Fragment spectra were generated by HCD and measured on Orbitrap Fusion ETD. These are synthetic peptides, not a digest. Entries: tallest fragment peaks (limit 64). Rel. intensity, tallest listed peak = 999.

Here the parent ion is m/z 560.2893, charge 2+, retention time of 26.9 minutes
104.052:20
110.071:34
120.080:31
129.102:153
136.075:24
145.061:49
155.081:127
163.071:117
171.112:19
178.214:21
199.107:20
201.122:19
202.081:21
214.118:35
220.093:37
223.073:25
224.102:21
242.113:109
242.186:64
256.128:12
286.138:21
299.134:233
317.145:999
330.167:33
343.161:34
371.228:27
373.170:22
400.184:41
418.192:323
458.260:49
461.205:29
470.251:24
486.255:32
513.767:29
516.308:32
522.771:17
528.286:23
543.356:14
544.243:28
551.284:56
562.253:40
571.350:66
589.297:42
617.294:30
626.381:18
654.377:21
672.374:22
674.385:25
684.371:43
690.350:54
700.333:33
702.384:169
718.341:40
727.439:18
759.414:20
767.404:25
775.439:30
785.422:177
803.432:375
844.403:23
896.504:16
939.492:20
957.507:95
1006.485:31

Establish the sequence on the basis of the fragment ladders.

The precursor ion (m/z 560.2893, charge 2+) has a neutral mass of 1118.564 Da.

The y series goes from the C-terminus, and its starting value is water plus a proton (19.018):
y2 163.071: +144.053 = a gap, perhaps G + S
y3 220.093: +57.022 = G
y4 317.145: +97.052 = P
y5 418.192: +101.047 = T
y(n) 1006.485: +588.293 = a gap (residues unknown)
The gap from the last y ion to the whole peptide (MH+) is 113.09, which corresponds to L/I

The b ions, taken from the N-terminus, build up from a proton (1.007):
b2 242.186: +241.179 = a gap, perhaps K + L/I
b3 371.228: +129.042 = E
b4 458.260: +87.032 = S
b6 702.384: +244.124 = a gap, perhaps F + P, or L/I + M
b7 803.432: +101.048 = T
b9 957.507: +154.075 = a gap, perhaps G + P
End of the b ladder to MH+ - H2O: 144.05 = a gap, perhaps G + S

Across the two ladders, b 242.186 to the complement of y 1006.485: 128.09 = K

Together the steps give LKES<gap 244.124>TPG<gap 144.053>, with each open stretch written as its mass. L is written for L/I.

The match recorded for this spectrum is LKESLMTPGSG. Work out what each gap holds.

Gap 244.124 -> LM (244.125)
Gap 144.053 -> SG (144.053)
The peptide's calculated mass is 1118.564 Da.

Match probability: 0.99
Peak annotations: 317.145 y(4); 803.432 b(7); 418.192 y(5); 299.134 y(4)-H2O; 785.422 b(7)-H2O; 702.384 b(6); 155.081 internal PG; 163.071 y(2); 242.113 internal PGS; 957.507 b(9); 242.186 b(2); 551.284 p-H2O++; 145.061 y(2)-H2O; 458.260 b(4); 684.371 b(6)-H2O; 400.184 y(5)-H2O; 220.093 y(3); 343.161 internal TPGS; 330.167 internal ESL; 1006.485 y(10); 775.439 a(7); 513.767 b(10)-H2O++; 461.205 internal ESLM; 371.228 b(3); 674.385 a(6); 470.251 b(9)-H2O++; 224.102 internal PGS-H2O; 202.081 y(3)-H2O; 104.052 M immonium; 199.107 internal TP; 939.492 b(9)-H2O; 171.112 internal TP-CO; 201.122 internal SL; 522.771 b(10)++; 256.128 internal TPG